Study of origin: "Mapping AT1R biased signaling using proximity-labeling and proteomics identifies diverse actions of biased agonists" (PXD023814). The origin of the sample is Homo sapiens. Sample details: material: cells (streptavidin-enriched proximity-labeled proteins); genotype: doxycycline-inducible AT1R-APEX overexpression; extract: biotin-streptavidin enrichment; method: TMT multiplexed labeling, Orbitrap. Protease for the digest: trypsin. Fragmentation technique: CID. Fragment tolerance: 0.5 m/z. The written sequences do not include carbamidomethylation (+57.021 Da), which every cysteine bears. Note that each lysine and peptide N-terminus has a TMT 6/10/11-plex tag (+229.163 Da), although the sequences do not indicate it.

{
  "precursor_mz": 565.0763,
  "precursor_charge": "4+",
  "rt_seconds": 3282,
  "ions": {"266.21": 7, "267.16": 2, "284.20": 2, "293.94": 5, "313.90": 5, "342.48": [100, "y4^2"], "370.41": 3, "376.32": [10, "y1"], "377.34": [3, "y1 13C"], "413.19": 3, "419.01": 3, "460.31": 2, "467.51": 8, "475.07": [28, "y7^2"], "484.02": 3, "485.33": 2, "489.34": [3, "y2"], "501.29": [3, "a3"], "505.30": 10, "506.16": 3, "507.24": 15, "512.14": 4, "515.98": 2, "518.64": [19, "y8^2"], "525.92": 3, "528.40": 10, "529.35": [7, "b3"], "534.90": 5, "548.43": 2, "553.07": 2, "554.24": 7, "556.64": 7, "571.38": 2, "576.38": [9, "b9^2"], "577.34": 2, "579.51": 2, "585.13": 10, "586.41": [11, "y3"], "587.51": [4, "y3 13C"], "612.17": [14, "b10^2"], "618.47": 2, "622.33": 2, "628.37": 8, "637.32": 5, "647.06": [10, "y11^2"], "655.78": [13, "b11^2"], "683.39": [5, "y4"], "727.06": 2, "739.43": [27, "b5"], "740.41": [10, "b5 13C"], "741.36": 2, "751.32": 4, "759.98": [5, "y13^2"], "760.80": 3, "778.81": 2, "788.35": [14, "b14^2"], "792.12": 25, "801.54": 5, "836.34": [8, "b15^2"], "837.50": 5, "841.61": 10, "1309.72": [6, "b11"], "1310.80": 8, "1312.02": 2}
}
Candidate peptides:
1. ADIPLPEGEASPPAPPLK | 0.99
Chemical formula: C98[13C]8H171N21[15N]2O30; Calculated monoisotopic mass: 2256.2771 Da; Error: -0.5 ppm; Protein's organism: Homo sapiens